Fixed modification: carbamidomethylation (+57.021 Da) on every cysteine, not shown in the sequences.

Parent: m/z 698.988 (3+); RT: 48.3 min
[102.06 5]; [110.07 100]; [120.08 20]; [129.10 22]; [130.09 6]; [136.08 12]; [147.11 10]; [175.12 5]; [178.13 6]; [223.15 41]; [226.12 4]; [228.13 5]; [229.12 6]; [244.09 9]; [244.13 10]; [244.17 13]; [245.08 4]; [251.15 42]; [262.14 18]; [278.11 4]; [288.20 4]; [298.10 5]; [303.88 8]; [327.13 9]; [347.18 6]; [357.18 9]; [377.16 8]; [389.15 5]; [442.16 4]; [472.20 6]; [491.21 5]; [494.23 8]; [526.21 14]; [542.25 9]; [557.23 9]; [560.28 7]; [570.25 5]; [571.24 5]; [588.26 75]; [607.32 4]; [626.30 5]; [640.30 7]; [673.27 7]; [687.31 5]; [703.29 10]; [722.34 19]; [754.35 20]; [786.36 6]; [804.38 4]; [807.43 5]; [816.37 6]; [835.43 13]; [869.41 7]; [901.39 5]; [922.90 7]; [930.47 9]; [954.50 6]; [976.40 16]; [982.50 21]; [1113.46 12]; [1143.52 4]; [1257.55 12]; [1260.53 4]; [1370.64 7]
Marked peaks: {"110.07": "imm H", "588.26": "y5", "251.15": "b2", "223.15": "a2", "129.10": "y1-H2O", "982.50": "b8", "120.08": "imm F", "754.35": "b12^2", "722.34": "b6", "262.14": "y2", "976.40": "y8", "526.21": "internal HCID", "835.43": "b7", "1113.46": "y9", "147.11": "y1", "244.13": "y2-H2O", "703.29": "y6", "557.23": "y9^2", "244.09": "internal NE", "327.13": "internal DPN", "357.18": "internal LNE", "494.23": "b4", "377.16": "y3", "560.28": "b9^2", "922.90": "y15^2", "640.30": "b10^2", "130.09": "y1-NH3", "816.37": "y7", "347.18": "b3-H2O", "229.12": "internal ID", "954.50": "a8", "472.20": "internal NEID", "298.10": "internal HC", "389.15": "internal CID", "102.06": "imm E", "807.43": "a7", "491.21": "y4", "687.31": "y11^2", "228.13": "internal LN", "571.24": "y5-NH3", "570.25": "y5-H2O", "1260.53": "y10", "607.32": "b5", "442.16": "internal DPND"}
Best candidate: HLNEIDLFHCIDPNDS(fo)K
Confidence: 0.90
Mods: formylation on S16
Theoretical neutral mass: 2093.9477 Da
Protein's organism: Homo sapiens

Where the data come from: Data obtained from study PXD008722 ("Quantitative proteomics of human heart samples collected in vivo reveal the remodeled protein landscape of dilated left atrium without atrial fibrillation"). Taxonomy: Homo sapiens. Sample conditions: material: right atrium biopsy; clinical group: mitral valve regurgitation; fraction: 12. Digestion protease: trypsin. Precursors were fragmented using HCD; instrument: Q Exactive.